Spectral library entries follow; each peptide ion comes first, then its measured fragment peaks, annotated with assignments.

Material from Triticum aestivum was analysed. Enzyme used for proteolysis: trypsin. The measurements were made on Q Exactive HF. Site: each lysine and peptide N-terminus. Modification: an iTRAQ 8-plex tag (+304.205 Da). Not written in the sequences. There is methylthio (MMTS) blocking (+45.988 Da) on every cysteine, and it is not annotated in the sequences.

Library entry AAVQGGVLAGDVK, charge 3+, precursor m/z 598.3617
> 101.071 | 4 Imm-Q
> 129.065 | 2 int(AG)
> 129.102 | 6
> 141.102 | 5
> 143.099 | 4
> 145.100 | 5
> 145.109 | 5
> 147.106 | 4
> 157.133 | 7 int(LA-CO)
> 185.128 | 7 int(LA)
> 186.087 | 5 int(QG)
> 186.123 | 4
> 187.107 | 3
> 201.184 | 17
> 203.183 | 6
> 205.190 | 3
> 214.118 | 3 int(GGV)
> 215.121 | 3
> 219.192 | 16
> 221.193 | 5
> 223.199 | 2
> 228.134 | 3 int(VQ)
> 233.131 | 3
> 243.108 | 4 int(QGG)
> 244.092 | 8 int(AGD)
> 273.679 | 7
> 305.210 | 6 tag ion
> 315.165 | 3
> 337.709 | 9
> 357.176 | 5 int(LAGD)
> 366.219 | 26
> 376.247 | 20 b(1)
> 394.730 | 18
> 405.179 | 3
> 419.288 | 4 a(2)
> 430.266 | 5
> 444.264 | 9
> 446.279 | 2
> 447.283 | 38 b(2)
> 450.311 | 3
> 451.315 | 47 y(1)
> 500.805 | 3
> 504.247 | 4
> 518.356 | 6 a(3)
> 545.350 | 2
> 546.351 | 36 b(3)
> 549.381 | 2
> 550.383 | 30 y(2)
> 646.416 | 2 a(4)
> 665.409 | 10 y(3)
> 674.410 | 21 b(4)
> 721.431 | 3
> 722.431 | 48 y(4)
> 731.432 | 11 b(5)
> 760.459 | 4 a(6)
> 771.429 | 3 b(6)-NH3
> 787.450 | 7
> 788.452 | 100 b(6)
> 793.468 | 30 y(5)
> 859.526 | 15 a(7)
> 886.517 | 5
> 887.520 | 78 b(7)
> 906.550 | 10 y(6)
> 1000.604 | 7 b(8)
Probability: 99%

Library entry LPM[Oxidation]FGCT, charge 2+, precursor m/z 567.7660
> 122.009 | 8
> 139.086 | 9
> 141.093 | 5
> 141.102 | 3
> 143.099 | 4
> 143.108 | 4
> 145.100 | 6
> 145.109 | 4
> 147.108 | 4
> 149.116 | 8
> 153.102 | 5
> 157.097 | 2
> 171.076 | 10
> 175.119 | 11
> 179.030 | 3
> 181.097 | 8
> 201.183 | 8
> 203.184 | 2
> 204.032 | 3
> 205.097 | 8
> 205.190 | 2
> 207.026 | 2
> 219.194 | 4
> 221.058 | 5
> 228.097 | 6
> 245.095 | 28
> 251.051 | 3 y(2)-H2O
> 258.175 | 12
> 267.116 | 2
> 269.062 | 5 y(2)
> 271.175 | 2
> 295.110 | 3
> 299.695 | 2
> 304.223 | 7
> 305.207 | 11
> 331.693 | 5
> 359.231 | 4
> 364.167 | 3
> 380.128 | 3
> 385.186 | 2
> 387.741 | 2
> 390.296 | 11 a(1)
> 392.163 | 5 int(PM[Oxidation]F)
> 401.739 | 3
> 417.290 | 6
> 418.291 | 100 b(1)
> 449.185 | 6 int(PM[Oxidation]FG)
> 517.363 | 3
> 598.381 | 7 b(3)-CH4SO
> 615.418 | 2
> 616.421 | 3
> 653.241 | 4 y(6)-CH4SO
> 662.379 | 17 b(3)
> 714.486 | 6
> 715.489 | 9
> 717.240 | 4 y(6)
> 802.466 | 3 b(5)-CH4SO
> 827.569 | 4
> 828.573 | 15
> 866.469 | 3 b(5)
> 914.590 | 3
> 988.674 | 3
> 990.673 | 4
> 992.680 | 5
Probability: 85%

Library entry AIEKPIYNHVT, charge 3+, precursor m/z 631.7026
> 110.071 | 100 Imm-H
> 112.087 | 3
> 136.075 | 14 Imm-Y
> 139.086 | 8
> 141.093 | 10
> 143.100 | 5
> 145.100 | 6
> 145.109 | 5
> 147.109 | 8
> 149.116 | 8
> 157.097 | 4
> 159.103 | 5
> 161.110 | 3
> 163.098 | 5
> 163.110 | 4
> 175.119 | 14
> 183.149 | 12 int(PI-CO)
> 201.184 | 14
> 203.183 | 17
> 205.190 | 16
> 207.087 | 3
> 208.552 | 8
> 209.139 | 5 int(HV-CO)
> 211.144 | 7 int(PI)
> 219.195 | 8
> 221.194 | 12
> 223.200 | 10
> 224.114 | 4
> 235.082 | 4
> 237.134 | 7 int(HV)
> 252.108 | 5 int(NH)
> 305.206 | 10 tag ion
> 323.219 | 3
> 356.193 | 4 y(3)
> 376.243 | 28 b(1)
> 398.145 | 3
> 405.727 | 6
> 451.314 | 4
> 488.249 | 8
> 489.328 | 10 b(2)
> 511.838 | 3
> 525.335 | 6
> 525.836 | 39 b(4)++
> 543.987 | 5
> 549.661 | 9
> 558.993 | 12
> 600.376 | 5
> 616.905 | 7
> 618.369 | 12 b(3)
> 686.387 | 3
> 698.437 | 4
> 712.434 | 11 b(7)++
> 746.463 | 6
> 755.457 | 3
> 768.958 | 6
> 769.456 | 53 b(8)++
> 794.407 | 4
> 810.445 | 7
> 821.431 | 4
> 828.469 | 3
> 829.478 | 6 b(9)-NH3++
> 956.579 | 3
> 1020.581 | 7
> 1233.708 | 8
Probability: 90%